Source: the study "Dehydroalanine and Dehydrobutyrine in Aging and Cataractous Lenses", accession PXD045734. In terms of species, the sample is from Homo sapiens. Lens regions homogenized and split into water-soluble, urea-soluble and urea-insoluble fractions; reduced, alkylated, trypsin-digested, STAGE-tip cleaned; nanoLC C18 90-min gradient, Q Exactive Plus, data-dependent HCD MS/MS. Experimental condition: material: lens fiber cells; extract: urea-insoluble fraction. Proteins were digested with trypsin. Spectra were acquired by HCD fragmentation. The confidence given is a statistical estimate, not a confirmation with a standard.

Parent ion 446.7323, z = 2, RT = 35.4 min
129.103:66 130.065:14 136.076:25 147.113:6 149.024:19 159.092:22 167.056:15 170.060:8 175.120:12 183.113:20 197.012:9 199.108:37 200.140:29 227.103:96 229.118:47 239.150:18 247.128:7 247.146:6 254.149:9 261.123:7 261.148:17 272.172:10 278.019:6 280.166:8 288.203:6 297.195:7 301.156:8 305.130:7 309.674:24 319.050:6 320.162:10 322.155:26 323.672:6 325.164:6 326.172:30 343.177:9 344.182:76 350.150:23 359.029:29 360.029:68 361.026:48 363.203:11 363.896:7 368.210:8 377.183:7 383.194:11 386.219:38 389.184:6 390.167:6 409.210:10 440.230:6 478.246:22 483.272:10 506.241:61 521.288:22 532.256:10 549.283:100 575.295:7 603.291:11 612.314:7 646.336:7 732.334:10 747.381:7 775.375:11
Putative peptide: AKWYPEV
Reliability: strong
Formula: C44H61N9O11 | Theoretical neutral mass: 891.4491 Da | Precursor mass error: +1.1 ppm | Bond coverage: 5 of 6 | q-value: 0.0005
Ion assignments:
ion	m/z
b4	549.283
y3	344.182
y2-H2O	229.118
b3	386.219
y3-H2O	326.172
b2	200.140
imm Y	136.076
a4	521.288
imm W	159.092
internal KWY	478.246
b2-NH3	183.113
b6	775.375
b4-NH3	532.256
b3-H2O	368.210
internal KWYP	575.295
a6	747.381
b5	646.336
y2	247.128
internal YPE	390.167
b5^2	323.672